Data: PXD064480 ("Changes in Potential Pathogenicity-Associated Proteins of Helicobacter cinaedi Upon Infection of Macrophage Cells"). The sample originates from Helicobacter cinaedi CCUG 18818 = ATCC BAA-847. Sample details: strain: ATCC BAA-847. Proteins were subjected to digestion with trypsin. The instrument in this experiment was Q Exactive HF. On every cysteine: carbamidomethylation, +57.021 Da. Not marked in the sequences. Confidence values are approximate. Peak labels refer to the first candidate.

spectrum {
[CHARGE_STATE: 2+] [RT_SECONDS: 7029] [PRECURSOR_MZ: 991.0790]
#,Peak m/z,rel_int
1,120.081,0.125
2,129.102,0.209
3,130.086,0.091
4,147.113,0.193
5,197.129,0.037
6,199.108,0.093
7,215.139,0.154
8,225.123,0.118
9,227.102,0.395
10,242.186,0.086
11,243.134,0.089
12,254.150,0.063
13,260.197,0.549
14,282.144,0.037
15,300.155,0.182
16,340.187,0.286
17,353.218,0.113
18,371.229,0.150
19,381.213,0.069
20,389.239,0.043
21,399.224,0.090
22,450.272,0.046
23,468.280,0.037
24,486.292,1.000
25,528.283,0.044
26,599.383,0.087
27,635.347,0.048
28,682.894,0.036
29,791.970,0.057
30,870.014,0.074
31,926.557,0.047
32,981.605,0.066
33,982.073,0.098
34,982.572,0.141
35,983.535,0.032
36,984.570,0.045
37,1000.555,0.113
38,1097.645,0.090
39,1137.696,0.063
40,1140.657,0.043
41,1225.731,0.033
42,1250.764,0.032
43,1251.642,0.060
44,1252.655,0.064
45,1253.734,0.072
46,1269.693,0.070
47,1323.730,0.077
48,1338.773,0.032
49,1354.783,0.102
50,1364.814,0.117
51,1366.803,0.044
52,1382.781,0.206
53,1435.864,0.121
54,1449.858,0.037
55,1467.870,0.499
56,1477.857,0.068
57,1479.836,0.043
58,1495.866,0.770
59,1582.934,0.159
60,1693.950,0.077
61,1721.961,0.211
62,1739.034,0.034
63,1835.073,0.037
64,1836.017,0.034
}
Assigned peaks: 120.081 F immonium, 129.102 y1-H2O+, 130.086 y1-NH3+, 147.113 y1+, 199.108 int PE-CO, 215.139 a2+, 225.123 b2-H2O+, 227.102 int PE, 242.186 y2-H2O+, 243.134 b2+, 260.197 y2+, 282.144 b3-H2O+, 300.155 b3+, 340.187 int LPE, 371.229 y3-H2O+, 381.213 b4-H2O+, 389.239 y3+, 399.224 b4+, 468.280 y4-H2O+, 486.292 y4+, 528.283 b5-H2O+, 599.383 y5+, 635.347 b12++, 682.894 b13-H2O++, 791.970 y14++, 870.014 y16++, 926.557 y17++, 981.605 y9+, 982.073 precursor-H2O++, 982.572 precursor-NH3++, 983.535 b9-NH3+, 1000.555 b9+, 1137.696 y10+, 1252.655 b12-NH3+, 1269.693 b12+, 1354.783 a13+, 1364.814 y12+, 1382.781 b13+, 1435.864 y13+, 1467.870 a14+, 1477.857 b14-H2O+, 1495.866 b14+, 1582.934 y14+, 1721.961 b16+, 1739.034 y16+
Call: ELGVFANIRPATLLPELK
Assignment confidence: 99%
Mods: none; Formula: C92H153N23O25; Calculated monoisotopic mass: 1980.1408 Da; Precursor error: +1.3 ppm; Explained intensity: 88%; Backbone bonds with an ion: 14 of 17; Species: Helicobacter cinaedi; Measured neutral mass: 1980.143 Da